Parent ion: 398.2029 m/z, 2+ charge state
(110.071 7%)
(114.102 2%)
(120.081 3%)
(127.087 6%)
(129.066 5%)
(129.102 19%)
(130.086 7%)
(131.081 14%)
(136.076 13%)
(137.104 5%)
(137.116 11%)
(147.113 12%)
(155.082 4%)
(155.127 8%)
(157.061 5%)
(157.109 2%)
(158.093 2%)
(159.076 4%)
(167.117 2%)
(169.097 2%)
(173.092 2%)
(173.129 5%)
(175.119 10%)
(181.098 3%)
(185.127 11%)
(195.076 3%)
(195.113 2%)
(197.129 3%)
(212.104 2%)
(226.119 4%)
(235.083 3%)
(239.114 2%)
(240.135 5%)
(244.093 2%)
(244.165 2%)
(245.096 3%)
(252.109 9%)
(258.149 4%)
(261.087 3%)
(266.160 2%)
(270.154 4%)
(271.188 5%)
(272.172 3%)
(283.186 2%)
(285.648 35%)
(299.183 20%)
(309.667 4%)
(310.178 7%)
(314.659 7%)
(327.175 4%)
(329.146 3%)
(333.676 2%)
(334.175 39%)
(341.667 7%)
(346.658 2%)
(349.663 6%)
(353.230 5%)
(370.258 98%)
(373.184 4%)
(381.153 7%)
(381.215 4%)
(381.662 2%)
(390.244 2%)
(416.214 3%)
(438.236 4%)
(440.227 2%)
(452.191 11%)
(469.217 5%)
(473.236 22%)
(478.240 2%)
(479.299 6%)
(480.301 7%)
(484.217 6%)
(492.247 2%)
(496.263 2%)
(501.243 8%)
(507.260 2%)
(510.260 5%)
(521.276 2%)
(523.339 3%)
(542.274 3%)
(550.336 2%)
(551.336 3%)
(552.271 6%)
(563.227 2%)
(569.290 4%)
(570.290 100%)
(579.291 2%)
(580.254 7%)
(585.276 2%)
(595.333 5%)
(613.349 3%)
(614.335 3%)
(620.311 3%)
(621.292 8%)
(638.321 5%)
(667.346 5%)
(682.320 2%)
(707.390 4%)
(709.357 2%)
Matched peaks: 185.127: y1+ +R[Label:13C(6)15N(4)], 416.214: y4+ +GSS, 473.236: y5+ +G, 570.290: y6+ +P, 285.648: y6++, 667.346: y7+ +P, 334.175: y7++, 129.066: b2+ +AG, 226.119: b3+ +P, 167.117: y1-H2O+, 212.104: internal PGG
Possible identities: {"AGPPGGSSR[Label:13C(6)15N(4)]": "98%"}
Modifications: a heavy SILAC label on R9; Calculated monoisotopic mass: 794.3910 Da; Mass error: +0.3 ppm; Matched intensity: 30%; Source protein: Cleavage and polyadenylation specificity factor subunit 6 (CPSF6, Q16630); Position in protein: 186-194; Protein's organism: Homo sapiens; Precursor neutral mass: 794.391 Da; Order not shown by the fragments: A1-G2, G6-S8

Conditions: Source organism: Homo sapiens. Recorded for this sample: strain: PC-3; material: cells; extract: streptavidin pull-down of APEX-biotinylated proteins; silac mix: light empty-vector APEX control and heavy APEX-G3BP1. Digested with trypsin. Data were collected with HCD fragmentation on Orbitrap Fusion Lumos.